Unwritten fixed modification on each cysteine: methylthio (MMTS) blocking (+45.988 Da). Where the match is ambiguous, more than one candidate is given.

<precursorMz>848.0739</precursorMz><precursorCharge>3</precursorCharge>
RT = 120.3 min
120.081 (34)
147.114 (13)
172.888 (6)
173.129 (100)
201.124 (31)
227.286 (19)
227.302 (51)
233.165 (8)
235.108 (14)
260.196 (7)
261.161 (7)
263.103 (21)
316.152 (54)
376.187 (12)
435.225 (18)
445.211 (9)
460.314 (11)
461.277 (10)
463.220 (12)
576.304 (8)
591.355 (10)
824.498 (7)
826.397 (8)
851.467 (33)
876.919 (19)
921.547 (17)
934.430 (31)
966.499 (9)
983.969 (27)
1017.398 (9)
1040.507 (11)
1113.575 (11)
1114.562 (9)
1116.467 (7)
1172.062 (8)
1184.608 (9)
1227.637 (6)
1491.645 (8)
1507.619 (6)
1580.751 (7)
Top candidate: SLDFLVDTASGDHAFDPYMSLLK, very strong
Chemical formula: C115H172N26O37S
Bond coverage: 16 of 22
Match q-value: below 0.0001
Order not shown by the fragments: S1-L2, S10-H13, P17-Y18, S20-L21
Peak assignments:
mz,ion
173.129,a2
316.152,b3
120.081,Imm-F
851.467,y7
934.430,y17++
201.124,b2
983.969,y18++
263.103,int DF
876.919,y16++
435.225,a4
235.108,int DF-CO
147.114,y1
376.187,int LDF
463.220,b4
1040.507,y19++
460.314,y4
1113.575,y9
591.355,y5
445.211,b4-H2O
1184.608,y10
966.499,y8
576.304,b5
826.397,y15++
233.165,int FL-CO
1580.751,y14
260.196,y2
261.161,int FL

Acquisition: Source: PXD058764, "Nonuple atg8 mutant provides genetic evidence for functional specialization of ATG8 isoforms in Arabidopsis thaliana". The biological source of the sample is Arabidopsis thaliana. Sample conditions: strain: Col-0; material: seedlings, 7-day-old; extract: streptavidin pull-down of biotinylated proteins, on-bead trypsin digest. Peptides were produced with trypsin as the protease. MS instrument: Orbitrap Exploris 480 | fragmentation: HCD.